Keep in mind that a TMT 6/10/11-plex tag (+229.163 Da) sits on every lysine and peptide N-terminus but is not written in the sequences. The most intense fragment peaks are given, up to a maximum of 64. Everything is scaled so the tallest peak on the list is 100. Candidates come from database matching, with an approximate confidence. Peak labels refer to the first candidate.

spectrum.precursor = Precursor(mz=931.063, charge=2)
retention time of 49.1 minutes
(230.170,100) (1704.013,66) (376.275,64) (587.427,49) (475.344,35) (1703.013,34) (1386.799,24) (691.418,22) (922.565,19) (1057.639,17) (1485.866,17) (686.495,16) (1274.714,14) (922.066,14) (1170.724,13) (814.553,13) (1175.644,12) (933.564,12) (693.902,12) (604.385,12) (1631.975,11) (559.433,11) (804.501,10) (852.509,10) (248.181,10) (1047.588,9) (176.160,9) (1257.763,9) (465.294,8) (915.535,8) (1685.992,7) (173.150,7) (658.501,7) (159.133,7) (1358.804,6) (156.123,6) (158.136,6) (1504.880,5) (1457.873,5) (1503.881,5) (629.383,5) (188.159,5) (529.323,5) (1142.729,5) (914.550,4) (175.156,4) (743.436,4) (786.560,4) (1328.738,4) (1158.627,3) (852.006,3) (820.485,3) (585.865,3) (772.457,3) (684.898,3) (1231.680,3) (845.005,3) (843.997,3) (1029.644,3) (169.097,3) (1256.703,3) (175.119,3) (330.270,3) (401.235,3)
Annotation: 376.28: y1 +K | 475.34: y2 +V | 604.39: y3 +E | 691.42: y4 +S | 804.50: y5 +L | 1047.59: y7 +DQ | 1175.64: y8 +Q | 1274.71: y9 +V | 587.43: b1 +K | 686.50: b2 +V | 814.55: b3 +Q | 1057.64: b5 +DQ | 529.32: b5(2+) | 1170.72: b6 +L | 585.87: b6(2+) | 1257.76: b7 +S | 629.38: b7(2+) | 1386.80: b8 +E | 693.90: b8(2+) | 1485.87: b9 +V | 743.44: b9(2+) | 914.55: y6-H2O | 915.54: y6-NH3 | 1158.63: y8-NH3 | 1256.70: y9-H2O | 684.90: b8-H2O(2+) | 559.43: a1 | 658.50: a2 | 786.56: a3 | 1029.64: a5 | 1142.73: a6 | 1358.80: a8 | 1457.87: a9 | 922.07: precursor-H2O(2+) | 922.57: precursor-NH3(2+) | 230.17: intact tag
Call: KVQDQLSEVK
Confidence in the match: very high
Modified residues: only the fixed ones; Explained intensity: 69%; Backbone bonds with an ion: 8 of 9; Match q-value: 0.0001; Taxon: Equus caballus; Neutral mass: 1860.111 Da

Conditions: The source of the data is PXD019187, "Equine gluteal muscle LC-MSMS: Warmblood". The sample analysed here came from Equus caballus. Snap-frozen gluteal muscle in RIPA buffer; FASP trypsin digest; C18 desalting; TMT10 labelling, pooled; OFFGEL fractionation into 12 fractions; EASY-nLC 1200 C18 nano-LC; Q Exactive HF-X, top 20 HCD. Conditions of this sample: strain: Warmblood; material: gluteus medius muscle; mixed groups: myofibrillar myopathy and control horses in one TMT10 set; extract: RIPA buffer protein extract, tryptic peptides. The peptides result from digestion with trypsin.